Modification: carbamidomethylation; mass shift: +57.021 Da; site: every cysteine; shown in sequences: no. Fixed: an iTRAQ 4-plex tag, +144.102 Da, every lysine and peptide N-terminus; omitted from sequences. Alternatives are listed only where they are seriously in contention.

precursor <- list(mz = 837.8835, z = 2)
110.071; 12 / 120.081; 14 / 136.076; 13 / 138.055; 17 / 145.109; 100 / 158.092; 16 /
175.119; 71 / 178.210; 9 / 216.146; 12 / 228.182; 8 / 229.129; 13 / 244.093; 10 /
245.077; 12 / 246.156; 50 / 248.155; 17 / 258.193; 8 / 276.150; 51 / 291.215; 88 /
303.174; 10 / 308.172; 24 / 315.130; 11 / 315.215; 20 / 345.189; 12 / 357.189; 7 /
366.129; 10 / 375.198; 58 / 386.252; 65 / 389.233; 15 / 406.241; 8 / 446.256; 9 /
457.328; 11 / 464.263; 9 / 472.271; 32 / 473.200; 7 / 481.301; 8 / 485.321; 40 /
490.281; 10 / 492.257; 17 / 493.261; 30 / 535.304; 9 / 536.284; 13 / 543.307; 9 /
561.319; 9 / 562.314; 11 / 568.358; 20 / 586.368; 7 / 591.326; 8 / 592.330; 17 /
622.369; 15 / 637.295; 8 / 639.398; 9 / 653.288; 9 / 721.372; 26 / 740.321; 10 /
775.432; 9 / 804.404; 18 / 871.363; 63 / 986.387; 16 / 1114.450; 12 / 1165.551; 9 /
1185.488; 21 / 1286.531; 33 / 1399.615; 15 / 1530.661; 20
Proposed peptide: MLTAQDMSYDEAR (0.99)
Calculated mass: 1673.7511 Da
Bonds covered: 11 of 12
Protein match: Spectrin beta chain, non-erythrocytic 1 (Sptbn1, Q62261)
Protein positions: 1295-1307
Species: Mus musculus
Measured neutral mass: 1673.752 Da
Order not shown by the fragments: Y9-D10
Peaks accounted for:
| m/z | ion |
|---|---|
| 175.119 | y1 |
| 246.156 | y2 |
| 375.198 | y3 |
| 653.288 | y5 |
| 740.321 | y6 |
| 871.363 | y7 |
| 986.387 | y8 |
| 1114.450 | y9 |
| 1185.488 | y10 |
| 1286.531 | y11 |
| 1399.615 | y12 |
| 276.150 | b1 |
| 389.233 | b2 |
| 490.281 | b3 |
| 561.319 | b4 |
| 804.404 | b6 |
| 158.092 | y1-17 |
| 229.129 | y2-17 |
| 357.189 | y3-18 |
| 473.200 | y4-17 |
| 472.271 | b3-18 |
| 543.307 | b4-18 |
| 248.155 | a1 |
| 244.093 | internal QD |
| 245.077 | internal DE |
| 315.130 | internal AQD |
| 366.129 | internal SYD |
| 136.076 | imm Y |
| 145.109 | tag ion |

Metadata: The sample was sourced from Mus musculus. Sample conditions: material: sperm; itraq mix: Cmtm4 knockout and wild type. Enzymatic digestion was performed using trypsin. The data come from Q Exactive.